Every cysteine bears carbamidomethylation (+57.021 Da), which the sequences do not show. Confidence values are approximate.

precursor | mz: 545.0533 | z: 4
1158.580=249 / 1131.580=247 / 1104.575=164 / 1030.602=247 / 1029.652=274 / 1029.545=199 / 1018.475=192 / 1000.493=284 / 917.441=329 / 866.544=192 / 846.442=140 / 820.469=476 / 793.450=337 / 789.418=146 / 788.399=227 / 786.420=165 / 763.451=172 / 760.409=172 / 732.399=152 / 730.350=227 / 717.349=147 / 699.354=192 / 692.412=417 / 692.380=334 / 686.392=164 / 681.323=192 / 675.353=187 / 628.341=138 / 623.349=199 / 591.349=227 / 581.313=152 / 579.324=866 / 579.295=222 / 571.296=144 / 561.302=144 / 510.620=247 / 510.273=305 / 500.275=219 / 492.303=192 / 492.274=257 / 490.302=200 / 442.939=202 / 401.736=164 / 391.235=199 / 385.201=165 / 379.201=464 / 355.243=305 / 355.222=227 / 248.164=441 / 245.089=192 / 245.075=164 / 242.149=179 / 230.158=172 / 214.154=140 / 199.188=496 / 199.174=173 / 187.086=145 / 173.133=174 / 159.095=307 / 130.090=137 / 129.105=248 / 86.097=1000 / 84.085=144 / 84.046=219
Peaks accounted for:
248.16 → y2 +TK
379.20 → y3 +M
579.32 → y5 +SL
692.41 → y6 +L
793.45 → y7 +T
355.24 → b3 +LLQ
866.54 → b7
130.09 → y1-NH3
561.30 → y5-H2O
1131.58 → y10-NH3
846.44 → y14-H2O++
84.05 → imm E-H2O
86.10 → imm L/I
Ranking:
  LLQIIERYPEETLSLMTK [probable]
Chemical formula: C98H165N23O30S
Theoretical neutral mass: 2176.1813 Da
Mass error: +1.3 ppm
Share of listed intensity explained: 31%
Cleavages seen: 7 of 17
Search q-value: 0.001
Source protein: DNA-dependent protein kinase catalytic subunit (PRKDC, P78527)
Protein positions: 3468-3485
Observed mass: 2176.184 Da

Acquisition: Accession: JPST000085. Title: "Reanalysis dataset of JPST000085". Origin (species): Homo sapiens. Sample details: strain: 585A1 induced pluripotent stem cell line; material: cells. The proteins underwent trypsin digestion. The instrument used was TripleTOF 5600.